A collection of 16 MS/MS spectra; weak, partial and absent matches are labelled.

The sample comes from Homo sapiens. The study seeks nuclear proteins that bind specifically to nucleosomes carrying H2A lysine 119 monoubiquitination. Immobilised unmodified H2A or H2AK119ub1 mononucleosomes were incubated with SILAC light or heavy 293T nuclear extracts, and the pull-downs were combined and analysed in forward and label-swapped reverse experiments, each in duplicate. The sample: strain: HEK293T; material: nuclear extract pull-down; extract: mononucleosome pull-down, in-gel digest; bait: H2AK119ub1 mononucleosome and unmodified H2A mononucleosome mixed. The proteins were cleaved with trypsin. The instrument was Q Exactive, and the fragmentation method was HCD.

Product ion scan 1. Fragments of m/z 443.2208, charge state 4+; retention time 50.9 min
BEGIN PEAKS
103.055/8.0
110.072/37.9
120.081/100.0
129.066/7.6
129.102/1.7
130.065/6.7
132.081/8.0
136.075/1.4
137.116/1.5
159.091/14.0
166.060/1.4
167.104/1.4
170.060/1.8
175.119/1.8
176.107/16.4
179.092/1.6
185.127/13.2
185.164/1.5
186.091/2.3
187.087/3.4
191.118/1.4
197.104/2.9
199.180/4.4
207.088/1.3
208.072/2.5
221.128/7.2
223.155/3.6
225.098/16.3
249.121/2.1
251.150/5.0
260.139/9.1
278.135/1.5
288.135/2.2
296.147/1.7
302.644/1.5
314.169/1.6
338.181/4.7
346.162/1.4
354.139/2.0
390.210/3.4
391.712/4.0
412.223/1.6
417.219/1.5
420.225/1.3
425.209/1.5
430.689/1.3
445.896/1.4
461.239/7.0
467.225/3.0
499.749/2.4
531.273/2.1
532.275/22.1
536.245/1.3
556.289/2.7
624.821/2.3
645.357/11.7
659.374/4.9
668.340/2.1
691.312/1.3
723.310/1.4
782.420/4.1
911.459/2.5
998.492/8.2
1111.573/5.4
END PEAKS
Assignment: FTWSHLSEHLAFER[Label:13C(6)15N(4)] [99%]
Formula: C76[13C]6H114N18[15N]4O22 | Error: -1.1 ppm
Assigned peaks: 185.127 y1, 314.169 y2, 461.239 y3, 532.275 y4, 645.357 y5, 782.420 y6, 391.712 y6^2, 911.459 y7, 998.492 y8, 499.749 y8^2, 1111.573 y9, 556.289 y9^2, 624.821 y10^2, 668.340 y11^2, 445.896 y11^3, 249.121 b2, 221.128 a2, 197.104 internal SH-CO, 207.088 internal SH-H2O, 223.155 internal HL-CO, 225.098 internal SH, 251.150 internal HL, 260.139 internal TW-CO, 288.135 internal TW, 338.181 internal SHL, 354.139 internal SEH, 467.225 internal HLSE, 110.072 imm(H), 120.081 imm(F), 159.091 imm(W)

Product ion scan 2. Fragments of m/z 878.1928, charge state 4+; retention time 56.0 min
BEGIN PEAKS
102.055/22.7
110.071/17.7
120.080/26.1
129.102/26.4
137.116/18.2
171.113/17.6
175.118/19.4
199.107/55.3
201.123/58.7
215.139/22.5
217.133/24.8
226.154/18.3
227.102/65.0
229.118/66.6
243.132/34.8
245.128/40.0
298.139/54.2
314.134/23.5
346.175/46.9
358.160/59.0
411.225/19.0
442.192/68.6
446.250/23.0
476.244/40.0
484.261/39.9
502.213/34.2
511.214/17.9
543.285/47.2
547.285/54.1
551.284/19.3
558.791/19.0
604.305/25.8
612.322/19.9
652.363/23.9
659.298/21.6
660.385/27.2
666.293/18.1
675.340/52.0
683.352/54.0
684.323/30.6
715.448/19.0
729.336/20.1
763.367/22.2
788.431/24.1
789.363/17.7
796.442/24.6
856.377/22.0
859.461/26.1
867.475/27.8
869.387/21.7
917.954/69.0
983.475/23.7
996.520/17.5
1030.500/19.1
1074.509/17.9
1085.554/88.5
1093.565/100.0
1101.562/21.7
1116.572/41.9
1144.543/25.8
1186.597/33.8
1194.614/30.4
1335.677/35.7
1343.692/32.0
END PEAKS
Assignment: TPK[Label:13C(6)15N(2)]PVEPAASDLEPFTPTDQSVTPEAIAQGGQSK[Label:13C(6)15N(2)] [90%]
Formula: C140[13C]12H241N35[15N]4O55 | Error: -3.5 ppm
Assigned peaks: 484.261 y5, 612.322 y6, 683.352 y7, 796.442 y8, 867.475 y9, 996.520 y10, 1093.565 y11, 547.285 y11^2, 1194.614 y12, 199.107 b2, 660.385 b6, 1101.562 b11, 551.284 b11^2, 1343.692 b13, 137.116 y1-H2O, 171.113 a2, 298.139 internal EPA, 314.134 internal PTD, 346.175 internal PFT, 358.160 internal DLE, 411.225 internal PEAI, 442.192 internal PTDQ, 659.298 internal PFTPTD, 102.055 imm(E), 120.080 imm(F)

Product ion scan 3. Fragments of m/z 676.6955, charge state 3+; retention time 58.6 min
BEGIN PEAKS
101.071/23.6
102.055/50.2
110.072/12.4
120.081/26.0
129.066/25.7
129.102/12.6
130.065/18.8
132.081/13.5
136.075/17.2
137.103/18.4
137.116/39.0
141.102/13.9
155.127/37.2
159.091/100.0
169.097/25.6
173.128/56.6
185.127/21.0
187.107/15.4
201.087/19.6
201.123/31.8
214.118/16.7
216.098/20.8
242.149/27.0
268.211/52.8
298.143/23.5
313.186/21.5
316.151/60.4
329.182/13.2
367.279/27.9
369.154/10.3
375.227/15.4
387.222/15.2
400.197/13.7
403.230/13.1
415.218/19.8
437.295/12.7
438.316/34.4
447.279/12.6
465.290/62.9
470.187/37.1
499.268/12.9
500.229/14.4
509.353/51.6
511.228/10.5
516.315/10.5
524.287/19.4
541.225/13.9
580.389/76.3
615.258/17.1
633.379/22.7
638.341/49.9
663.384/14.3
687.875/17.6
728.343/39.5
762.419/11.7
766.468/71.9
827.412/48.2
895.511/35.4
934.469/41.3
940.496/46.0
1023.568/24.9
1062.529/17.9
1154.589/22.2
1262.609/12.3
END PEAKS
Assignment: K[Label:13C(6)15N(2)]SQLPAEGDAGAEWAAAVLK[Label:13C(6)15N(2)] [99%]
Formula: C77[13C]12H142N20[15N]4O29 | Error: -0.6 ppm
Assigned peaks: 155.127 y1, 268.211 y2, 367.279 y3, 438.316 y4, 509.353 y5, 580.389 y6, 766.468 y7, 895.511 y8, 1023.568 y10, 465.290 b4, 633.379 b6, 762.419 b7, 934.469 b9, 1062.529 b11, 1262.609 b13, 137.116 y1-H2O, 375.227 y7-NH3^2, 447.279 b4-H2O, 437.295 a4, 214.118 internal AAA, 242.149 internal AAV, 313.186 internal AAAV, 329.182 internal SQL, 400.197 internal WAAA, 470.187 internal PAEGD, 541.225 internal PAEGDA, 101.071 imm(Q), 102.055 imm(E), 159.091 imm(W)

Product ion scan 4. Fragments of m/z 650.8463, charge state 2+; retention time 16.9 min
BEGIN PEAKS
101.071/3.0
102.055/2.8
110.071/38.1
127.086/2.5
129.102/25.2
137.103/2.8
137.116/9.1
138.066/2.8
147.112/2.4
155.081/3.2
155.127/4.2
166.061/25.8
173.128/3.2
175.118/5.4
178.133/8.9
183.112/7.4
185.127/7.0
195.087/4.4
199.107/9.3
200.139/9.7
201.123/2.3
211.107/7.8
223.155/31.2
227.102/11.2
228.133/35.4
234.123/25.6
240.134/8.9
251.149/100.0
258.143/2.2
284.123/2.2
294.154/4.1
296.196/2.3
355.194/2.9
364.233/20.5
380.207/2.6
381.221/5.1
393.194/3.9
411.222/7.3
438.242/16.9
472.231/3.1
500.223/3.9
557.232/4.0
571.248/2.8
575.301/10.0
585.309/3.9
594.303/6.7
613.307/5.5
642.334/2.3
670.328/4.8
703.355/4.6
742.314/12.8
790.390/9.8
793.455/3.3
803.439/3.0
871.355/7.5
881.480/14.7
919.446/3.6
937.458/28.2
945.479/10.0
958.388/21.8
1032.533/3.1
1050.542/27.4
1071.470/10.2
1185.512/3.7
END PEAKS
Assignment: LHIFSGAHGPEK[Label:13C(6)15N(2)] [99%]
Formula: C53[13C]6H89N15[15N]2O16 | Error: -2.7 ppm
Assigned peaks: 155.127 y1, 381.221 y3, 438.242 y4, 575.301 y5, 703.355 y7, 790.390 y8, 937.458 y9, 1050.542 y10, 594.303 y11^2, 251.149 b2, 364.233 b3, 137.116 y1-H2O, 919.446 y9-H2O, 1032.533 y10-H2O, 223.155 a2, 642.334 precursor-NH3^2, 127.086 internal GP-CO, 155.081 internal GP, 195.087 internal HG, 199.107 internal PE-CO, 227.102 internal PE, 284.123 internal GPE, 102.055 imm(E), 110.071 imm(H)

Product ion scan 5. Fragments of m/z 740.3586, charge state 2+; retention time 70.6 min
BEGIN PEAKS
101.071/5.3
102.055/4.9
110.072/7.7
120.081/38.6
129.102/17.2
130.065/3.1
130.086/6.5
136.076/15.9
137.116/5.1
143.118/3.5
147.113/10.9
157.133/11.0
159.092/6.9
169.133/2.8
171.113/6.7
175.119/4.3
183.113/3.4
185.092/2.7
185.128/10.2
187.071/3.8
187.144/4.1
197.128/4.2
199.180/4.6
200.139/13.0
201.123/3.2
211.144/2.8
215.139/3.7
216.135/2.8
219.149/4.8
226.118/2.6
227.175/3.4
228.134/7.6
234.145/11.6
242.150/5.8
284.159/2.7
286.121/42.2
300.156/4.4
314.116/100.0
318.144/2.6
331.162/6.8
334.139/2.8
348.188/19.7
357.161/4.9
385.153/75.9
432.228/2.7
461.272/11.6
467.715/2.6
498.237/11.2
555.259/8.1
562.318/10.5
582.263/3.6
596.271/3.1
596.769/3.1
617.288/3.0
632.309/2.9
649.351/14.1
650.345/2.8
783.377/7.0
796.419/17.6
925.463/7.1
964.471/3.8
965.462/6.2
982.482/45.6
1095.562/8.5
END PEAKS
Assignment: C[Pyro-carbamidomethyl]GIALGEFSTLNSK [70%]
Assigned peaks: 147.113 y1, 234.145 y2, 348.188 y3, 461.272 y4, 562.318 y5, 649.351 y6, 796.419 y7, 925.463 y8, 982.482 y9, 1095.562 y10, 314.116 b3, 385.153 b4, 498.237 b5, 555.259 b6, 129.102 y1-H2O, 130.086 y1-NH3, 216.135 y2-H2O, 331.162 y3-NH3, 964.471 y9-H2O, 965.462 y9-NH3, 286.121 a3, 357.161 a4, 143.118 internal GI-CO, 157.133 internal IA-CO, 171.113 internal GI, 185.128 internal IA, 187.071 internal GE, 187.144 internal TL-CO, 197.128 internal TL-H2O, 200.139 internal LN-CO, 215.139 internal TL, 228.134 internal LN, 242.150 internal GIA, 300.156 internal LGE, 334.139 internal GEF, 102.055 imm(E), 120.081 imm(F)

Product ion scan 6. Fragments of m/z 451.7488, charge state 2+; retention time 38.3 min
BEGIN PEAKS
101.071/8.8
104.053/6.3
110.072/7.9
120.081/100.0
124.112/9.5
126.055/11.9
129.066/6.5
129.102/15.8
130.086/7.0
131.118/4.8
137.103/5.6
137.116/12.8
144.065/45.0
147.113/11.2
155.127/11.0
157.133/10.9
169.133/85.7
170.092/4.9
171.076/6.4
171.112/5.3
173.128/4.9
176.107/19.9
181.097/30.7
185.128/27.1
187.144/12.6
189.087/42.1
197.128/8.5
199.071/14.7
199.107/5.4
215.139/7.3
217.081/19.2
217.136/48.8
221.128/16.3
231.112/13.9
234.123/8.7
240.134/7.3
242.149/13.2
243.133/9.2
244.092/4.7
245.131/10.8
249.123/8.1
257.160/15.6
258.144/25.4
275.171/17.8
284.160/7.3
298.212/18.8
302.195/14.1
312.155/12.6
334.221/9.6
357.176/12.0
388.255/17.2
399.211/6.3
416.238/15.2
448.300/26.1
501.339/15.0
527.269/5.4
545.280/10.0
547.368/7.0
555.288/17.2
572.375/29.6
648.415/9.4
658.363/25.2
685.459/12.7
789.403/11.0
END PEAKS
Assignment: LMLENFK[Label:13C(6)15N(2)] [95%]
Formula: C35[13C]6H67N7[15N]2O11S | Error: +0.9 ppm
Assigned peaks: 155.127 y1, 302.195 y2, 416.238 y3, 545.280 y4, 658.363 y5, 789.403 y6, 245.131 b2, 137.116 y1-H2O, 399.211 y3-NH3, 527.269 y4-H2O, 217.136 a2, 357.176 internal LEN, 104.053 imm(M), 120.081 imm(F)

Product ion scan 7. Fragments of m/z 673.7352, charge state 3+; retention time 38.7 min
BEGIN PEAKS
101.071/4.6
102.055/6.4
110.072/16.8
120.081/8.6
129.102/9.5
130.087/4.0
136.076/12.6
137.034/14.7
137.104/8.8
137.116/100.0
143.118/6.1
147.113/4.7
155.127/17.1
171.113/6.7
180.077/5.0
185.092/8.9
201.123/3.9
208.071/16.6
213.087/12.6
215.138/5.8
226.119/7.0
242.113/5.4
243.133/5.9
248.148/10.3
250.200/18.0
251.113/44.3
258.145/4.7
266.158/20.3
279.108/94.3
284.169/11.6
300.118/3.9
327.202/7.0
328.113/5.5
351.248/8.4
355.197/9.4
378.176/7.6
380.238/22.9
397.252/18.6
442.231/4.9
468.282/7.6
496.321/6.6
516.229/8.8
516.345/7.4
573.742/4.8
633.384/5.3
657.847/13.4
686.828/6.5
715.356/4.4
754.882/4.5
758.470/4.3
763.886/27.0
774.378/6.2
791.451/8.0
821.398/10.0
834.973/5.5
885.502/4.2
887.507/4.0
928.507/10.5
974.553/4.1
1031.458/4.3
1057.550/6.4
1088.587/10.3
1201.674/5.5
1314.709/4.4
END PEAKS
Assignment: IK[Label:13C(6)15N(2)]TPSGLLINSELEK[Label:13C(6)15N(2)]PQK[Label:13C(6)15N(2)] [99%]
Formula: C71[13C]18H155N17[15N]6O28 | Error: -0.0 ppm
Assigned peaks: 155.127 y1, 380.238 y3, 516.345 y4, 758.470 y6, 887.507 y7, 974.553 y8, 1088.587 y9, 1201.674 y10, 834.973 y15^2, 885.502 y16^2, 250.200 b2, 351.248 b3, 137.116 y1-H2O, 266.158 y2-NH3, 101.071 imm(Q), 102.055 imm(E)

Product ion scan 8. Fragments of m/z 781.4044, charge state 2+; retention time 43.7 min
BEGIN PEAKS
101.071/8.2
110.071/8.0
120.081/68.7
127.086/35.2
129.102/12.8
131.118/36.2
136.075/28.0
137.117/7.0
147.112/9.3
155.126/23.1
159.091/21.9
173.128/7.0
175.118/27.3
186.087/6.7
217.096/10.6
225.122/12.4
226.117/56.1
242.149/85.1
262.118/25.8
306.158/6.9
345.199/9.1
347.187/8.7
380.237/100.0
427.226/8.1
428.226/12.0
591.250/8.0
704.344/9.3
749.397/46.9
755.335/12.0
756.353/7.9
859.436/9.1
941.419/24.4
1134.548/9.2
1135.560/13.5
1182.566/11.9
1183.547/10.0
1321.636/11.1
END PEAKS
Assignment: LQWFQNHLDPQK[Label:13C(6)15N(2)] [50%]
Assigned peaks: 155.126 y1, 380.237 y3, 859.436 y7, 242.149 b2, 428.226 b3, 1182.566 b9, 704.344 b11^2, 137.117 y1-H2O, 225.122 b2-NH3, 226.117 internal PQ, 101.071 imm(Q), 110.071 imm(H), 120.081 imm(F), 159.091 imm(W)

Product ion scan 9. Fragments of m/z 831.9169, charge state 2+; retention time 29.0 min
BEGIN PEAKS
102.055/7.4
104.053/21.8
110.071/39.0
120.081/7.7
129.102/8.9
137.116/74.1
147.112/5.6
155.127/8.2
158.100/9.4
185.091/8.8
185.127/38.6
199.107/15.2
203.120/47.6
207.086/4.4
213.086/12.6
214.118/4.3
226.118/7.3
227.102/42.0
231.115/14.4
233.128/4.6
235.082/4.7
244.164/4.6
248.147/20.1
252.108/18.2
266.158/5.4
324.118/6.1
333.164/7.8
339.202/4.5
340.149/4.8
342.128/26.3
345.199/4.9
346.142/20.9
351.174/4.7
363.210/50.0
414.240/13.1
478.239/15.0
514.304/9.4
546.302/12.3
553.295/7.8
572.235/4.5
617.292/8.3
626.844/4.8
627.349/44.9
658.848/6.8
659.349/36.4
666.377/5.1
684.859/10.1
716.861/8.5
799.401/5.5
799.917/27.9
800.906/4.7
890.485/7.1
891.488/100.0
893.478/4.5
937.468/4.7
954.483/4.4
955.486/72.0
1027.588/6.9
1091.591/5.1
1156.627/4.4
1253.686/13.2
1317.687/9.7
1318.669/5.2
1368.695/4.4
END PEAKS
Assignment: MVDPEK[Label:13C(6)15N(2)]PQLGM[Oxidation]IDR[Label:13C(6)15N(4)] [70%]
Assigned peaks: 185.127 y1, 617.292 y5, 955.486 y8, 1091.591 y9, 546.302 y9^2, 1317.687 y11, 659.349 y11^2, 716.861 y12^2, 231.115 b2, 346.142 b3, 572.235 b5, 553.295 y5-CH4SO, 666.377 y6-CH4SO, 891.488 y8-CH4SO, 937.468 y8-H2O, 514.304 y9-CH4SO^2, 1253.686 y11-CH4SO, 627.349 y11-CH4SO^2, 684.859 y12-CH4SO^2, 203.120 a2, 799.917 precursor-CH4SO^2, 324.118 internal DPE-H2O, 339.202 internal PQL, 342.128 internal DPE, 345.199 internal PEK[Label:13C(6)15N(2)]-H2O, 363.210 internal PEK[Label:13C(6)15N(2)], 478.239 internal DPEK[Label:13C(6)15N(2)], 102.055 imm(E), 104.053 imm(M)

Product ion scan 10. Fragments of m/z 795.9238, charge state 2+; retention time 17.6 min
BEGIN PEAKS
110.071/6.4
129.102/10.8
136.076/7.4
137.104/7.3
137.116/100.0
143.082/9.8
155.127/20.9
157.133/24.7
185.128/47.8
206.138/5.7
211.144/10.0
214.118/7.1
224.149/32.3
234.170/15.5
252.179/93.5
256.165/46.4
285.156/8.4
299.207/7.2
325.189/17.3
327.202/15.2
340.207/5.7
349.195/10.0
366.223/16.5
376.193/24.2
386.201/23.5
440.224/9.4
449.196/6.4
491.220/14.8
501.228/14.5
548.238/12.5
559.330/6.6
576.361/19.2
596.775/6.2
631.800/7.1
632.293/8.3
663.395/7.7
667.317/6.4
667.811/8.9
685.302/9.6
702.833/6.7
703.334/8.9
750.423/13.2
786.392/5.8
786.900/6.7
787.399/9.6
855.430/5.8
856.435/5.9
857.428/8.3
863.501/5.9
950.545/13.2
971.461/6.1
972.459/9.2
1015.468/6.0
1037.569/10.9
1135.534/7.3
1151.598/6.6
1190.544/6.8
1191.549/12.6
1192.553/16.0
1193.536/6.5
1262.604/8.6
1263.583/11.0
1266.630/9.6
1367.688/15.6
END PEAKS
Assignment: SK[Label:13C(6)15N(2)]TDNSSLSSPLNPK[Label:13C(6)15N(2)] [90%]
Formula: C53[13C]12H111N15[15N]4O26 | Error: +6.2 ppm
Assigned peaks: 155.127 y1, 252.179 y2, 366.223 y3, 576.361 y5, 663.395 y6, 750.423 y7, 863.501 y8, 950.545 y9, 1037.569 y10, 1151.598 y11, 1266.630 y12, 1367.688 y13, 224.149 b2, 440.224 b4, 1015.468 b10, 137.116 y1-H2O, 234.170 y2-H2O, 349.195 y3-NH3, 559.330 y5-NH3, 206.138 b2-H2O, 786.900 precursor-H2O^2, 787.399 precursor-NH3^2, 325.189 internal PLN

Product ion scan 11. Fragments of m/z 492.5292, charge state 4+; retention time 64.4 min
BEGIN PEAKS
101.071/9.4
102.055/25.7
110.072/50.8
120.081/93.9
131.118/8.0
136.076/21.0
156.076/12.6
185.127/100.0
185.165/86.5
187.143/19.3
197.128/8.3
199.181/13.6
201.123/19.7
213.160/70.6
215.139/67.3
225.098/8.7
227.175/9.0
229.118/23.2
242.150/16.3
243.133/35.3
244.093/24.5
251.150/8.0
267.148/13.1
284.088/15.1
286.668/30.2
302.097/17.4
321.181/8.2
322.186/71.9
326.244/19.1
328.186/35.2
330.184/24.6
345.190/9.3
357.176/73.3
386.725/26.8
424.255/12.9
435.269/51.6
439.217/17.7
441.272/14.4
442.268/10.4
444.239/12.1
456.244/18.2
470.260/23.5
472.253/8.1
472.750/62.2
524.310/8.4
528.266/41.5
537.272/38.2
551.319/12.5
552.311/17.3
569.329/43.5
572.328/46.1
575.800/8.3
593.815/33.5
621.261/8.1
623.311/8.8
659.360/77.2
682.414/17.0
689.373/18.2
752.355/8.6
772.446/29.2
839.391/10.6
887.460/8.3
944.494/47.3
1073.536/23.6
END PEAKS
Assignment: VLIQDLVLEGDLSHIHR[Label:13C(6)15N(4)] [99%]
Formula: C81[13C]6H145N21[15N]4O26 | Error: +0.1 ppm
Assigned peaks: 185.127 y1, 322.186 y2, 435.269 y3, 572.328 y4, 286.668 y4^2, 659.360 y5, 330.184 y5^2, 772.446 y6, 386.725 y6^2, 444.239 y7^2, 944.494 y8, 472.750 y8^2, 1073.536 y9, 537.272 y9^2, 593.815 y10^2, 213.160 b2, 326.244 b3, 569.329 b5, 682.414 b6, 321.181 y5-H2O^2, 528.266 y9-H2O^2, 551.319 b5-H2O, 185.165 a2, 199.181 internal LI-CO, 201.123 internal LS, 215.139 internal LE-CO, 225.098 internal SH, 227.175 internal LI, 229.118 internal DL, 242.150 internal IQ, 243.133 internal LE, 244.093 internal QD, 251.150 internal HI, 284.088 internal EGD-H2O, 302.097 internal EGD, 328.186 internal DLV, 357.176 internal IQD, 441.272 internal DLVL, 456.244 internal QDLV, 470.260 internal LIQD, 101.071 imm(Q), 102.055 imm(E), 110.072 imm(H)

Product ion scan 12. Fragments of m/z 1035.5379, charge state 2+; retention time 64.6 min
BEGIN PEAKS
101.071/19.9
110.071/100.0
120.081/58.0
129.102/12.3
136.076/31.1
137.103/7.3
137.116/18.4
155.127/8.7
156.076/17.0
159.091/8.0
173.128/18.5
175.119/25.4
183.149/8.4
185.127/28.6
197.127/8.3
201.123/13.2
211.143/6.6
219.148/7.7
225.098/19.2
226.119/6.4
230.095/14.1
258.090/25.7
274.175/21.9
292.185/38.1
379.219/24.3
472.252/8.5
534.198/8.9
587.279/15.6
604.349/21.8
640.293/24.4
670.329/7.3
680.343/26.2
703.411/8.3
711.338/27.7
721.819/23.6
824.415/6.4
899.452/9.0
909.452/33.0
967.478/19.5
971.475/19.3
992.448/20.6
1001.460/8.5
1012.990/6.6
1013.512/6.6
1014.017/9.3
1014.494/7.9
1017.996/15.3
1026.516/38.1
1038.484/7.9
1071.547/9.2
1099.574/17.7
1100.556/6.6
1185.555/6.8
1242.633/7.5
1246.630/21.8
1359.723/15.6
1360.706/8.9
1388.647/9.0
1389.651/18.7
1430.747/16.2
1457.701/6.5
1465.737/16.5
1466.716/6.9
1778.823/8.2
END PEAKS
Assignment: TGFR[Label:13C(6)15N(4)]DQLASIFLAC[Carbamidomethyl]TSHK[Label:13C(6)15N(2)] [90%]
Formula: C78[13C]12H142N20[15N]6O27S | Error: +6.2 ppm
Assigned peaks: 155.127 y1, 292.185 y2, 379.219 y3, 640.293 y5, 711.338 y6, 824.415 y7, 971.475 y8, 1242.633 y11, 472.252 b4, 587.279 b5, 899.452 b8, 1099.574 b10, 1246.630 b11, 1359.723 b12, 1430.747 b13, 137.116 y1-H2O, 274.175 y2-H2O, 1026.516 precursor-H2O^2, 173.128 internal SI-CO, 185.127 internal LA, 201.123 internal SI, 225.098 internal SH, 101.071 imm(Q), 110.071 imm(H), 120.081 imm(F)

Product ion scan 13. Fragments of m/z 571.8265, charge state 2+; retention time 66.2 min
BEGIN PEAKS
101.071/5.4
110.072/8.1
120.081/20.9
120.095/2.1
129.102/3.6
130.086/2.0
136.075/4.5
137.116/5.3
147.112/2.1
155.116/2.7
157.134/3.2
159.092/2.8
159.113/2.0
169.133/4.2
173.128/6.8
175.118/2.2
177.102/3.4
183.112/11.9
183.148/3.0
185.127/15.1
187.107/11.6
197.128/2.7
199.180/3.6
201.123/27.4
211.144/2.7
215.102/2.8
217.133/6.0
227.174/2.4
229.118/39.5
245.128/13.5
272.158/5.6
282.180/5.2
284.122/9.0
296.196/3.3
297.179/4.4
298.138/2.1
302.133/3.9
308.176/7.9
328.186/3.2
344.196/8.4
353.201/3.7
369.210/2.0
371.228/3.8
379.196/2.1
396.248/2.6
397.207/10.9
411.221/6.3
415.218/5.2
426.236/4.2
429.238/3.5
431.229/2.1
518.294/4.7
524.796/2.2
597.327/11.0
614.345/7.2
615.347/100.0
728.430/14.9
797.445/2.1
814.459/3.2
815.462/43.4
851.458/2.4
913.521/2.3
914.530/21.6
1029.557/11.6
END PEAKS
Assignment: LDVSLPFVSR[Label:13C(6)15N(4)] [99%]
Formula: C46[13C]6H85N9[15N]4O15 | Error: +1.2 ppm
Assigned peaks: 185.127 y1, 272.158 y2, 371.228 y3, 518.294 y4, 615.347 y5, 308.176 y5^2, 728.430 y6, 815.462 y7, 914.530 y8, 1029.557 y9, 229.118 b2, 328.186 b3, 415.218 b4, 797.445 y7-H2O, 397.207 b4-H2O, 201.123 a2, 159.113 internal VS-CO, 183.148 internal LP-CO, 187.107 internal VS, 211.144 internal LP, 215.102 internal DV, 217.133 internal PF-CO, 245.128 internal PF, 284.122 internal DVS-H2O, 302.133 internal DVS, 344.196 internal PFV, 431.229 internal PFVS, 120.081 imm(F)

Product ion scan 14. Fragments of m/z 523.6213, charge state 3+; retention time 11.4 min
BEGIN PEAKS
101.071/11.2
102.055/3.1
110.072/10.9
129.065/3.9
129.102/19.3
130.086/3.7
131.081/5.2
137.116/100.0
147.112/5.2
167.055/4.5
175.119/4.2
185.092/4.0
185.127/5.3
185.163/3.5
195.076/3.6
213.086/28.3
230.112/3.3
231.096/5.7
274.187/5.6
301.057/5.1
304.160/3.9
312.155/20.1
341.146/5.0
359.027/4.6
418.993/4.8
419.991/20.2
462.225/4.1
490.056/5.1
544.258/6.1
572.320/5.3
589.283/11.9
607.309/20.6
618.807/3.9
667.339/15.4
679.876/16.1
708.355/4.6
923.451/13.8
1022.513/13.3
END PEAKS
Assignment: VK[Label:13C(6)15N(2)]PDVVQDK[Label:13C(6)15N(2)]ETER[Label:13C(6)15N(4)] [85%]
Formula: C47[13C]18H111N11[15N]8O24 | Error: +0.3 ppm
Assigned peaks: 185.127 y1, 544.258 y4, 923.451 y7, 462.225 y7^2, 1022.513 y8, 618.807 y10^2, 667.339 y11^2, 101.071 imm(Q), 102.055 imm(E)

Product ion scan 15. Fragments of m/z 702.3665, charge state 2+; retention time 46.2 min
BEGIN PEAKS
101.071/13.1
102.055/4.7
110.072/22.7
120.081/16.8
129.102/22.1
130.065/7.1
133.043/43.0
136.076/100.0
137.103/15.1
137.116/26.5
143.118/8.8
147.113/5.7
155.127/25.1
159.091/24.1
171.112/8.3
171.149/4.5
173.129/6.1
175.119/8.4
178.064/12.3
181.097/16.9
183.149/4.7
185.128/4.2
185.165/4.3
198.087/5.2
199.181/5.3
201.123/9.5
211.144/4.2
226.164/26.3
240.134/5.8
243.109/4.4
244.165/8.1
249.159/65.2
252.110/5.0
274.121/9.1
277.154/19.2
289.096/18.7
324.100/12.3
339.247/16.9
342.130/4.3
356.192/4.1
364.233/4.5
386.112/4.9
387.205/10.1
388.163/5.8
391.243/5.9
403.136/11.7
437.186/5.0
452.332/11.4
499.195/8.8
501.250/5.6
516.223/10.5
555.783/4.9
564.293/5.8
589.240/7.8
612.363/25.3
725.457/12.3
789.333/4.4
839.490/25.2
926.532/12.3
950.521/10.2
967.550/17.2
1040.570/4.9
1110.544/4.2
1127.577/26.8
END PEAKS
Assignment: IYC[Carbamidomethyl]QNLC[Carbamidomethyl]LLAK[Label:13C(6)15N(2)] [99%]
Formula: C55[13C]6H102N14[15N]2O17S2 | Error: -0.6 ppm
Assigned peaks: 155.127 y1, 226.164 y2, 339.247 y3, 452.332 y4, 612.363 y5, 839.490 y7, 967.550 y8, 1127.577 y9, 564.293 y9^2, 277.154 b2, 437.186 b3, 137.116 y1-H2O, 950.521 y8-NH3, 1110.544 y9-NH3, 555.783 y9-NH3^2, 249.159 a2, 185.128 internal LA, 243.109 internal QN, 274.121 internal LC[Carbamidomethyl], 289.096 internal C[Carbamidomethyl]Q, 324.100 internal YC[Carbamidomethyl], 356.192 internal QNL, 387.205 internal LC[Carbamidomethyl]L, 388.163 internal NLC[Carbamidomethyl], 403.136 internal C[Carbamidomethyl]QN, 501.250 internal NLC[Carbamidomethyl]L, 516.223 internal C[Carbamidomethyl]QNL, 101.071 imm(Q), 133.043 imm(C(cam)), 136.076 imm(Y)

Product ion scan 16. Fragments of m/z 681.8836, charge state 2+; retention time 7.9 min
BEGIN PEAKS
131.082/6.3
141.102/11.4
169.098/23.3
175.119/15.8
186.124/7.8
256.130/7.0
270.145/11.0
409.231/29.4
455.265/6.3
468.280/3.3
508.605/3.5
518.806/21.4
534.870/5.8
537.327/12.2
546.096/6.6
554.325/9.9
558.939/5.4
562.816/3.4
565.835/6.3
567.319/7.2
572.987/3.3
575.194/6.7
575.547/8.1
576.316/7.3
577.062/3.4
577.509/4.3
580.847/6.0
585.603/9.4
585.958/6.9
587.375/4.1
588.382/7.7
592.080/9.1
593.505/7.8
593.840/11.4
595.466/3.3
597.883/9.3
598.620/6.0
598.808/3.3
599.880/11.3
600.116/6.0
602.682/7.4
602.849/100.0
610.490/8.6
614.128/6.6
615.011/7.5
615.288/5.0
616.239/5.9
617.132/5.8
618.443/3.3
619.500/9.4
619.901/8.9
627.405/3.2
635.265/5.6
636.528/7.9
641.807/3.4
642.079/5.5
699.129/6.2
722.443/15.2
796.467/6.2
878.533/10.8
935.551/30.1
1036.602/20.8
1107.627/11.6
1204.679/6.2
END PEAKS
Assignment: SAPATGGVK[Carbamidomethyl]KPHR [75%]
Assigned peaks: 175.119 y1, 409.231 y3, 537.327 y4, 722.443 y5, 878.533 y7, 935.551 y8, 468.280 y8^2, 1036.602 y9, 518.806 y9^2, 554.325 y10^2, 602.849 y11^2, 256.130 b3, 593.840 y11-H2O^2, 131.082 a2, 141.102 internal AP-CO, 169.098 internal AP, 270.145 internal PAT